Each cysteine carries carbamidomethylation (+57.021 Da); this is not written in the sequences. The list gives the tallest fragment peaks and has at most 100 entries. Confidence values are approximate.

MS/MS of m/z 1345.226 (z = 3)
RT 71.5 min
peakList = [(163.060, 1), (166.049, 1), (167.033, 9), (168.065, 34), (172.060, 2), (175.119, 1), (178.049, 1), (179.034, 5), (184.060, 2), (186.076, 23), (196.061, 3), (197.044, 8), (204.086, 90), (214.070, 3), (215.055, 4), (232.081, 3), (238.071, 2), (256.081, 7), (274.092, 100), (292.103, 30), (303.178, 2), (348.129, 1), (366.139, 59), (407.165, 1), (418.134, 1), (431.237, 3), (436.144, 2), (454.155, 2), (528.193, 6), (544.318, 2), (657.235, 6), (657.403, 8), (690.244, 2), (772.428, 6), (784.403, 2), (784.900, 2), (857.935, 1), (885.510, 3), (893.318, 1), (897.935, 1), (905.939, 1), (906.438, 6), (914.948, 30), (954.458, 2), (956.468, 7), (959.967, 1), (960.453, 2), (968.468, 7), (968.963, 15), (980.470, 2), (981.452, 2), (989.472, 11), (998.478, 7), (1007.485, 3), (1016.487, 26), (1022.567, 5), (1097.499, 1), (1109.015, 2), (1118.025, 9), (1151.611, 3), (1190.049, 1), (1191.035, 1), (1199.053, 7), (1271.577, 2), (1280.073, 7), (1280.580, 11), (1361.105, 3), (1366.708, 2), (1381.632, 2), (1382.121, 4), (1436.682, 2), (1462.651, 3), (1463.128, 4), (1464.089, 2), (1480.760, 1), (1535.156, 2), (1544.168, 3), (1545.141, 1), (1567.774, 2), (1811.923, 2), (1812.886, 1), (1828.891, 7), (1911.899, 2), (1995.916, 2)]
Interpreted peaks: 175.119 (y1), 303.178 (y2), 431.237 (y3), 544.318 (y4), 657.403 (y5), 772.428 (y6), 885.510 (y7), 1022.567 (y8), 1151.611 (y9), 1366.708 (y11), 1480.760 (y12), 1567.774 (y13), 784.403 (y13++), 857.935 (y14++), 1381.632 (b12-NH3), 168.065 (HexNAc-2H2O oxonium), 186.076 (HexNAc-H2O oxonium), 204.086 (HexNAc oxonium), 274.092 (NeuAc-H2O oxonium), 292.103 (NeuAc oxonium), 366.139 (HexHexNAc oxonium), 528.193 (Hex2HexNAc oxonium), 657.235 (HexHexNAcNeuAc oxonium), 914.948 (Y0++), 1016.487 (Y1++), 1118.025 (Y2++), 1199.053 (Y3++), 1280.073 (Y4++), 1361.105 (Y5++), 1828.891 (Y0), 784.900 (y13++ 13C), 1280.580 (Y4++ 13C)
Top hit: N[Glycan:HexNAc4Hex5NeuAc2]FSNSQEHLDLLQQR [90%]
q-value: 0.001; Protein: Interphotoreceptor matrix proteoglycan 1 (IMPG1, Q17R60); Residues: 143-157; Measured neutral mass: 4032.656 Da

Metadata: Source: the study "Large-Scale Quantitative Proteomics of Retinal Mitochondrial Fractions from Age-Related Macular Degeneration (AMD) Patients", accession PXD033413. The sample was obtained from Homo sapiens. Conditions of this sample: material: retinal pigment epithelium, organelle-enriched fraction; clinical group: early AMD (Minnesota Grading System stage 2). Protease for the digest: trypsin. The experiment used Orbitrap Fusion Lumos as its mass spectrometer.